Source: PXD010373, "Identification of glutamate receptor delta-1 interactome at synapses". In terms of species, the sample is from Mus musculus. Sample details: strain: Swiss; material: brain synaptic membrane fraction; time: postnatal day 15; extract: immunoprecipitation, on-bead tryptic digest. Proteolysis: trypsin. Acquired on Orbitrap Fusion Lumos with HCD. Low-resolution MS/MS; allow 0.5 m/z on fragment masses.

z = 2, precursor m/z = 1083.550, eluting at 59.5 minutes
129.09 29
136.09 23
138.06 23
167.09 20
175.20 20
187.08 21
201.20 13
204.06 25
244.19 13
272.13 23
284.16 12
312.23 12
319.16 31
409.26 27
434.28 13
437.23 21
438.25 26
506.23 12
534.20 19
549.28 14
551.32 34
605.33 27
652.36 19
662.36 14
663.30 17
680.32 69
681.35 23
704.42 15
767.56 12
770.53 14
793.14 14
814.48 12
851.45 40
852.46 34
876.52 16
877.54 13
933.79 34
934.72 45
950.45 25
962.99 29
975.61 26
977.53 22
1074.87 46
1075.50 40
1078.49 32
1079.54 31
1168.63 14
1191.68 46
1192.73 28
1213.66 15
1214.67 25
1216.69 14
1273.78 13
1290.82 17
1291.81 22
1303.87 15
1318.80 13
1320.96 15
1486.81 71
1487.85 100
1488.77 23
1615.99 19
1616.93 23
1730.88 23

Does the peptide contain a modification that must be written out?
No reportable modification.

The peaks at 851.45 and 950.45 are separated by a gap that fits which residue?
The distance between the peaks is 99.00, which fits the residue mass of valine (V), 99.07.

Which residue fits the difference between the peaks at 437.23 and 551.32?
The distance between the peaks is 114.09, which fits the residue mass of asparagine (N), 114.04.

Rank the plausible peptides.
- LEGHNEPVVLQVFVGNDSGR [confident]

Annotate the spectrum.
y14 at 1486.81; b6 at 680.32; parent-H2O 2+ at 1074.87; y11 at 1191.68; y8 at 851.45; parent-NH3 2+ at 1075.50; y17 2+ at 933.79; b5 at 551.32; y10 at 1078.49; y3 at 319.16; y11 13C at 1192.73; y6 at 605.33; a4 at 409.26; b9 at 975.61; y9 at 950.45; a3 at 272.13; y15 13C at 1616.93; b6 13C at 681.35; b4 at 437.23; y1 at 175.20; y15 at 1615.99; a6 at 652.36; b5-NH3 at 534.20; b6-NH3 at 663.30; y12 at 1290.82; b8 at 876.52; y7 at 704.42; b6-H2O at 662.36; b11 at 1216.69; y4 at 434.28; y12-NH3 at 1273.78